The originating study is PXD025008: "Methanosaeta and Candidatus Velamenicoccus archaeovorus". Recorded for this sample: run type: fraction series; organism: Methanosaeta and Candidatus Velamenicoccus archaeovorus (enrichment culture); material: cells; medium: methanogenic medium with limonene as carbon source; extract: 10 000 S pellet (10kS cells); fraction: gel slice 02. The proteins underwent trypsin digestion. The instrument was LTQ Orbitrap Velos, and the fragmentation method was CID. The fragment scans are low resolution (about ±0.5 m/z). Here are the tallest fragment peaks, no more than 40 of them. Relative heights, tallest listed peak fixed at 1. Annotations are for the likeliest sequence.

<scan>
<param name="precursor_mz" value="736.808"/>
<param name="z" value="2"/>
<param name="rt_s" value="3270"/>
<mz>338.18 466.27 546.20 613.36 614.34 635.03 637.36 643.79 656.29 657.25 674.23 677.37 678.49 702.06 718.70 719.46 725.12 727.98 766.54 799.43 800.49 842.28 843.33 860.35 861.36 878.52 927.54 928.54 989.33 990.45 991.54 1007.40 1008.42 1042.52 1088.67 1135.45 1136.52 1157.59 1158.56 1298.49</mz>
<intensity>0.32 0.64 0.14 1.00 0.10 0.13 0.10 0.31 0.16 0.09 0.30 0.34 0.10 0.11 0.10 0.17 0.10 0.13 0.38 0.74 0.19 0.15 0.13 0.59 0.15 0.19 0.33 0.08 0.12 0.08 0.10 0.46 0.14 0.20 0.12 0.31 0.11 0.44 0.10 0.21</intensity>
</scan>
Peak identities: 338.18 [y2] | 466.27 [y3] | 546.20 [b5] | 613.36 [y4] | 614.34 [y4 M+1] | 635.03 [y9-H2O++] | 643.79 [y9++] | 656.29 [b6-H2O] | 674.23 [b6] | 727.98 [precursor-H2O++] | 799.43 [y5] | 800.49 [y5 M+1] | 842.28 [b7-H2O] | 860.35 [b7] | 861.36 [b7 M+1] | 927.54 [y6] | 928.54 [y6 M+1] | 989.33 [b8-H2O] | 990.45 [b8-H2O M+1] | 1007.40 [b8] | 1008.42 [b8 M+1] | 1042.52 [y7] | 1135.45 [b9] | 1136.52 [b9 M+1] | 1157.59 [y8] | 1158.56 [y8 M+1] | 1298.49 [b10]
Best hit: DAEDDQWFQYR [99%]
Modified residues: none
Bonds covered: 9 of 10
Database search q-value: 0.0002
Neutral mass: 1471.601 Da
Residues the ladder does not order: D1-A2